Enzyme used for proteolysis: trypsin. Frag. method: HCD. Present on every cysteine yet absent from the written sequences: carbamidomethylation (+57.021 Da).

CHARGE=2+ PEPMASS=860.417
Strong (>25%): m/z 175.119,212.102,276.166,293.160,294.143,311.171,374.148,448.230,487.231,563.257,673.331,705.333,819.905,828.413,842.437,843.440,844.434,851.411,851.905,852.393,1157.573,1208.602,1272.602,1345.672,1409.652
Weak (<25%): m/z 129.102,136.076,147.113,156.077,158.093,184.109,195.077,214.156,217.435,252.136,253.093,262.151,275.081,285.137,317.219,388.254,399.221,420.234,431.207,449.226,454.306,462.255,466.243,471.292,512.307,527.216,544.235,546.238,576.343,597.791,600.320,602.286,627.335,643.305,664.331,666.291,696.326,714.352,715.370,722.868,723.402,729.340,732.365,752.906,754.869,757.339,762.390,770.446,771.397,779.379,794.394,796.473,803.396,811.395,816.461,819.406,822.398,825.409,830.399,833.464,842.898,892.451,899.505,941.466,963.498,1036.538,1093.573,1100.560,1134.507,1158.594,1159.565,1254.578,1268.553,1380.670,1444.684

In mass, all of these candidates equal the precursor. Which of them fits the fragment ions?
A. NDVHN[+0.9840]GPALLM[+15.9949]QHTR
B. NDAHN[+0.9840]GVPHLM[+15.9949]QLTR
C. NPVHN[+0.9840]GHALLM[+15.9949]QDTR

C
b and y ions matched to peaks: 4 for A, 5 for B and 20 for C.

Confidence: secure
What each peak is: y1 175.119, y2 276.166, y5 666.291, y6 779.379, y7 892.451, y8 963.498, y9 1100.560, y10 1157.573, y11 1272.602, y12 1409.652, y12(2+) 705.333, y13(2+) 754.869, y14(2+) 803.396, b2 212.102, b3 311.171, b4 448.230, b5 563.257, b7 757.339, b9 941.466, b13 1444.684, y1-NH3 158.093, y5-CH4SO 602.286, y6-CH4SO 715.370, y10-CH4SO 1093.573, y11-CH4SO 1208.602, y11-H2O 1254.578, y12-CH4SO(2+) 673.331, y12-H2O(2+) 696.326, y13-CH4SO(2+) 722.868, y14-CH4SO(2+) 771.397, y14-H2O(2+) 794.394, b2-NH3 195.077, b3-H2O 293.160, b3-NH3 294.143, b4-NH3 431.207, b5-NH3 546.238, b10-H2O 1036.538, b13-CH4SO 1380.670, a2 184.109, a4 420.234, a7 729.340, parent-CH4SO(2+) 828.413, parent-H2O(2+) 851.411, parent-NH3(2+) 851.905, internal HN[+0.9840] 253.093